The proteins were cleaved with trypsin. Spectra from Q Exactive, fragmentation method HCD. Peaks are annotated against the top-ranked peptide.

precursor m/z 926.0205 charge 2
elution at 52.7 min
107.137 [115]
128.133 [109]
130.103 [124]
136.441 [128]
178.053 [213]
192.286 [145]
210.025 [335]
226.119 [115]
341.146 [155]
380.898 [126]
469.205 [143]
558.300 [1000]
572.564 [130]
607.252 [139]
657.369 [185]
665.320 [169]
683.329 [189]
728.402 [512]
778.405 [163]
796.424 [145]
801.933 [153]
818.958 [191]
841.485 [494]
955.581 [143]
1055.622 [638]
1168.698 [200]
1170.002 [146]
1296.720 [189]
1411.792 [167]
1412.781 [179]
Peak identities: 558.300 [y5], 657.369 [y6 +V], 728.402 [y7 +A], 841.485 [y8 +I], 1055.622 [y10 +TI], 1168.698 [y11 +L], 1411.792 [y13 +DQ], 818.958 [y15^2 +PQ], 683.329 [b6], 796.424 [b7 +L], 665.320 [b6-18], 778.405 [b7-18], 226.119 [int. PQ], 341.146 [int. PQD], 469.205 [int. PQDQ]
Proposed sequence: LTPQDQLTIIAVPQASR
Confidence in the match: 0.99
Mods: none | Chemical formula: C81H139N23O26 | Monoisotopic mass: 1850.0262 Da | Precursor error: +0.2 ppm | Share of listed intensity explained: 65% | Bonds covered: 8 of 16 | Precursor neutral mass: 1850.026 Da | Peptide ends: one end was not made by the enzyme | Order taken from the database: L1-T2, P3-Q4, D5-Q6, T8-I9, P13-R17